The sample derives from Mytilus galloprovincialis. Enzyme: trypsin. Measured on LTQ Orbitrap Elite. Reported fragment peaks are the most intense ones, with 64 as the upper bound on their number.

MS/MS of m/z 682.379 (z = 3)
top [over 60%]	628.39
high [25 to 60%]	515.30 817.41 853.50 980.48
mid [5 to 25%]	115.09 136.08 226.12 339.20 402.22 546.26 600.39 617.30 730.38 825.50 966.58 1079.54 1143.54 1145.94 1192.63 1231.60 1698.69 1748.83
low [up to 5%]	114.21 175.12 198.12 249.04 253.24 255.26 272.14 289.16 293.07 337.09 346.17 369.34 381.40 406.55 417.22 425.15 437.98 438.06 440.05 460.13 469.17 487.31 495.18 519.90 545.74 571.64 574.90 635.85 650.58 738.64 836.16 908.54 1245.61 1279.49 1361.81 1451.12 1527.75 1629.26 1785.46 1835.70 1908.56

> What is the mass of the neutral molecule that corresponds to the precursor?
2044.115 Da, which is the difference m/z − 1.00728 multiplied by 3.

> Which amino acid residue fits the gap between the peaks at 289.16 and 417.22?
For a gap of 128.06, the match is glutamine (Q), with residue mass 128.06.

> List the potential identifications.
[TMT6plex]-GDILPQLVYSLAEQNR (high, 99%)

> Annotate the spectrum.
175.12 [y1 +R], 289.16 [y2 +N], 417.22 [y3 +Q], 546.26 [y4 +E], 617.30 [y5 +A], 730.38 [y6 +L], 817.41 [y7 +S], 980.48 [y8 +Y], 1079.54 [y9 +V], 1192.63 [y10 +L], 402.22 [b2 +[TMT6plex]-GD], 515.30 [b3 +I], 628.39 [b4 +L], 853.50 [b6 +PQ], 966.58 [b7 +L], 272.14 [y2-NH3], 487.31 [a3], 600.39 [a4], 825.50 [a6], 198.12 [PQ-CO internal], 226.12 [PQ internal], 339.20 [LPQ internal], 136.08 [imm. Y]

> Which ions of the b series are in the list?
b2, b3, b4, b6 and b7.

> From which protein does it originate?
Sperm-associated antigen 6 (MGAL_10B072896, A0A8B6GL71), residues 82 to 97.